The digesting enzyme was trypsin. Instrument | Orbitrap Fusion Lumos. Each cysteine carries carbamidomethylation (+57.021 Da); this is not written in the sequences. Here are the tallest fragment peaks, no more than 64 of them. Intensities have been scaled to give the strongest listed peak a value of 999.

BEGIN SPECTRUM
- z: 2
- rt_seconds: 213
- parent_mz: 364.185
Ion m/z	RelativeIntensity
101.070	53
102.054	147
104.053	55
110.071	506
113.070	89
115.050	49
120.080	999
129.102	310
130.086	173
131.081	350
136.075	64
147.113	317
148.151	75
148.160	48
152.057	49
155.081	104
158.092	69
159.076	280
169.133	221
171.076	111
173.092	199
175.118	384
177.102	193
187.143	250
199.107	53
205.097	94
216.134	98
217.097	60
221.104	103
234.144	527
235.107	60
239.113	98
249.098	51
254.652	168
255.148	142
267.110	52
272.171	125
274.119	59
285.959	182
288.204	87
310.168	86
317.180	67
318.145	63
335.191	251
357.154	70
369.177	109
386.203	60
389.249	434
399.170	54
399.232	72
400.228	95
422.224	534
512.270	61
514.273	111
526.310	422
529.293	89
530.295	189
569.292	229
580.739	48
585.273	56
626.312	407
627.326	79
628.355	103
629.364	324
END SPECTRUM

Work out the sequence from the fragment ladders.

The precursor sits at m/z 364.185 with charge 2+, so the neutral mass is 726.355 Da.

Beginning at water plus a proton (19.018), read the y ions from the C-terminus:
y1 147.113: +128.095 = K
y2 234.144: +87.031 = S
y3 335.191: +101.047 = T
y4 422.224: +87.033 = S
y5 569.292: +147.068 = F
y6 626.312: +57.020 = G
From the last y ion to the whole peptide (MH+): 101.05 = T

Answer: the peptide is TGFSTSK, with calculated mass 726.355 Da.

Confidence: high
Peak assignments: {"imm F": 120.08, "y4+": 422.22, "y2+": 234.14, "y6+": 626.31, "a2+": 131.08, "y1+": 147.11, "y1-H2O+": 129.10, "b2+": 159.08, "y3+": 335.19, "y5+": 569.29, "y1-NH3+": 130.09, "y2-H2O+": 216.13, "y3-H2O+": 317.18}